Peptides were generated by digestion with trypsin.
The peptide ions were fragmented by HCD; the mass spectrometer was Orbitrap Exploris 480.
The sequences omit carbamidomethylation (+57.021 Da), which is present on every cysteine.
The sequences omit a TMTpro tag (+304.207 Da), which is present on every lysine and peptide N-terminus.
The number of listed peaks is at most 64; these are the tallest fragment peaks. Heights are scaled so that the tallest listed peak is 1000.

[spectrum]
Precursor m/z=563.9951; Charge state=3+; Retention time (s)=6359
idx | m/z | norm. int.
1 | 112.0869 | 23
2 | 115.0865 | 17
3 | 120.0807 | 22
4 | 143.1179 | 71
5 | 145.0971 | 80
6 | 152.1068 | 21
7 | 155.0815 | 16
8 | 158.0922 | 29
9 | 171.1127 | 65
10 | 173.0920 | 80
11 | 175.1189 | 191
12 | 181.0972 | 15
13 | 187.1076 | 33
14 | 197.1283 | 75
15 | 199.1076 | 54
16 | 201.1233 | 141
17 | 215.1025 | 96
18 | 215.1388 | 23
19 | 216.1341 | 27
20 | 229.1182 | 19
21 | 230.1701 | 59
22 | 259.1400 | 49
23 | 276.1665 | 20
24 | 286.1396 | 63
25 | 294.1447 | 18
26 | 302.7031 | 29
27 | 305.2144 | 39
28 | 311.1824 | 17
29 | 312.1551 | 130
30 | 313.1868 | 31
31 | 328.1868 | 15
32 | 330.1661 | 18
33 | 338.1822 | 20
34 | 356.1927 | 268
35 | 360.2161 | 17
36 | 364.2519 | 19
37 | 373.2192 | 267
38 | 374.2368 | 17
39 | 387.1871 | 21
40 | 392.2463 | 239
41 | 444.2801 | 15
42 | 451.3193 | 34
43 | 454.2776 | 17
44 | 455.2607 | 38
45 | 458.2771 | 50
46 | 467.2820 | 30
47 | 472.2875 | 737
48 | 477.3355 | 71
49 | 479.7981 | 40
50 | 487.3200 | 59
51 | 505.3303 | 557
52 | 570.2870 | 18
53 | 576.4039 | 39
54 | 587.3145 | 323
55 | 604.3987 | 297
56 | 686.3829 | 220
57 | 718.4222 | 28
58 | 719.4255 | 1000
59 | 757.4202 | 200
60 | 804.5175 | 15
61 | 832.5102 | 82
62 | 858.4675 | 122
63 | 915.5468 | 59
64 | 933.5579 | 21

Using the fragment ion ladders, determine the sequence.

Precursor m/z 563.9951 at 3+ works out to 1688.963 Da neutral mass.

y-ion series, C-terminus onward, starting at 19.018 (water plus a proton):
y1 175.1189: +156.1011 = R
y2 276.1665: +101.0476 = T
y3 373.2192: +97.0527 = P
y4 472.2875: +99.0683 = V
y5 587.3145: +115.0270 = D
y6 686.3829: +99.0684 = V
y7 757.4202: +71.0373 = A
y8 858.4675: +101.0473 = T
Mass difference, last y ion to MH+: 831.50 = unidentified residues

The b ions, taken from the N-terminus, build up from a proton (1.007):
b1 392.2463: +391.2390 = S with the terminal +304.21
b2 505.3303: +113.0840 = L/I
b3 604.3987: +99.0684 = V
b4 719.4255: +115.0268 = D
b5 832.5102: +113.0847 = L/I
b6 933.5579: +101.0477 = T

Answer: the peptide is SLVDLTAVDVPTR, with calculated mass 1688.963 Da. Note that the steps do not separate L from I.

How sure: 99%
Matched peaks: 112.0869 imm(R-17), 143.1179 int. AV-28, 145.0971 int. TA-28, 155.0815 int. TA-18, 158.0922 y1-17, 171.1127 int. AV, 173.0920 int. TA, 175.1189 y1, 181.0972 int. PT-18, 187.1076 int. VD-28, 197.1283 int. VP, 199.1076 int. PT, 201.1233 int. DL-28, 215.1025 int. VD, 215.1388 int. LT, 229.1182 int. DL, 259.1400 y2-17, 276.1665 y2, 286.1396 int. AVD, 305.2144 whole tag, 312.1551 int. DVP, 328.1868 int. LVD, 330.1661 int. DLT, 356.1927 y3-17, 364.2519 a1, 373.2192 y3, 387.1871 int. TAVD, 392.2463 b1, 454.2776 y4-18, 455.2607 y4-17, 472.2875 y4, 477.3355 a2, 487.3200 b2-18, 505.3303 b2, 570.2870 y5-17, 576.4039 a3, 587.3145 y5, 604.3987 b3, 686.3829 y6, 719.4255 b4, 757.4202 y7, 804.5175 a5, 832.5102 b5, 858.4675 y8, 915.5468 b6-18, 933.5579 b6